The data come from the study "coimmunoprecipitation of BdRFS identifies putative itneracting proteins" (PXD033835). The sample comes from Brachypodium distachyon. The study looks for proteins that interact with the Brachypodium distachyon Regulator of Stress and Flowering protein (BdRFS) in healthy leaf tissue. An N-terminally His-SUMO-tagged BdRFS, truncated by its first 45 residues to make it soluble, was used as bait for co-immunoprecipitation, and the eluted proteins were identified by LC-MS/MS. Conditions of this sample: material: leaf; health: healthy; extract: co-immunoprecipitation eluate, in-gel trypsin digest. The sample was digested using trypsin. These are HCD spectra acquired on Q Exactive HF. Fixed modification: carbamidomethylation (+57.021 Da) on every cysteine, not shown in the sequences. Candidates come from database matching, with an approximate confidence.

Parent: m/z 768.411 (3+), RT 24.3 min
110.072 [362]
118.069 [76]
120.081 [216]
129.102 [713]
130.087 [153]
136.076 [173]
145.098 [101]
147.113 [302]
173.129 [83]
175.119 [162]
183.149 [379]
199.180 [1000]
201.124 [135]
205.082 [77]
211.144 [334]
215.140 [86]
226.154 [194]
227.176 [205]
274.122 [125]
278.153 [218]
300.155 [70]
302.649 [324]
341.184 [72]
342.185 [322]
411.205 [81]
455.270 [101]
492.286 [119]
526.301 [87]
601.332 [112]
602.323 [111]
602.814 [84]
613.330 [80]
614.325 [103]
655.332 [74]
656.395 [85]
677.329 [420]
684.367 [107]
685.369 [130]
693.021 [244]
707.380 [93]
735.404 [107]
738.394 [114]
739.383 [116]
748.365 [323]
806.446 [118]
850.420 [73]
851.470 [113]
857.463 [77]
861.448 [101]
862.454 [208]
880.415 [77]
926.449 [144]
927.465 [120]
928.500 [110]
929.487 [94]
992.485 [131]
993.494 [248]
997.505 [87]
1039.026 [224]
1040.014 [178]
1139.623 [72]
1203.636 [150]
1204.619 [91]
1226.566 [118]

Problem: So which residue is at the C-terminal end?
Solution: K, that is, lysine.

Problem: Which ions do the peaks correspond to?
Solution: 110.072 (imm. H) | 120.081 (imm. F) | 129.102 (y(1)-H2O+) | 130.087 (y(1)-NH3+) | 147.113 (y(1)+) | 199.180 (a(2)+) | 227.176 (b(2)+) | 278.153 (y(2)+) | 341.184 (internal PKD) | 492.286 (y(4)+) | 601.332 (internal PKDFL) | 693.021 (y(17)+++) | 735.404 (y(6)+) | 738.394 (internal PKDFLH) | 926.449 (y(15)++) | 997.505 (y(8)+) | 1039.026 (y(17)++) | 1226.566 (y(10)+)

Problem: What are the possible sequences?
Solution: LIPKDFLHINDFDKDTIMK (confidence 99%)